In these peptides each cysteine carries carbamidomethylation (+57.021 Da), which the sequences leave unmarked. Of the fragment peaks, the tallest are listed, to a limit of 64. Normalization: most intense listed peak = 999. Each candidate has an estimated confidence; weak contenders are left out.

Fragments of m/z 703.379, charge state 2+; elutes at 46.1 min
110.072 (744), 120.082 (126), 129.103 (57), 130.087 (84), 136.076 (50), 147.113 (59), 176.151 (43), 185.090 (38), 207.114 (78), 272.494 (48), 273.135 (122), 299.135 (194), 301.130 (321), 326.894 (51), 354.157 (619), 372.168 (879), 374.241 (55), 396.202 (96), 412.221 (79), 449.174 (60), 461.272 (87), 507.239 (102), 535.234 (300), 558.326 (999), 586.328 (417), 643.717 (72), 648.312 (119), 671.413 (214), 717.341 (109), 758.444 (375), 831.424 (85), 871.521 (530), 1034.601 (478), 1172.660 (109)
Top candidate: SFHYLSLPSNLK, probability 0.99
Modified residues: none
Molecular formula: C66H100N16O18
Calculated mass: 1404.7402 Da
Bonds covered: 9 of 11
Protein: Fibulin-7 (FBLN7, Q53RD9)
Protein positions: 338-349
Organism: Homo sapiens
Fragment ions: 110.072 H immonium; 120.082 F immonium; 129.103 y1-18; 130.087 y1-17; 136.076 Y immonium; 147.113 y1; 207.114 a2; 273.135 int HY-28; 299.135 int PSN; 301.130 int HY; 354.157 b3-18; 372.168 b3; 374.241 y3; 412.221 int LPSN; 461.272 y4; 507.239 a4; 535.234 b4; 558.326 y5; 586.328 y10(2+); 648.312 b5; 671.413 y6; 717.341 b6-18; 758.444 y7; 871.521 y8; 1034.601 y9

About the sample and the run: Species sampled: Homo sapiens. Tandem mass spectra were obtained by HCD.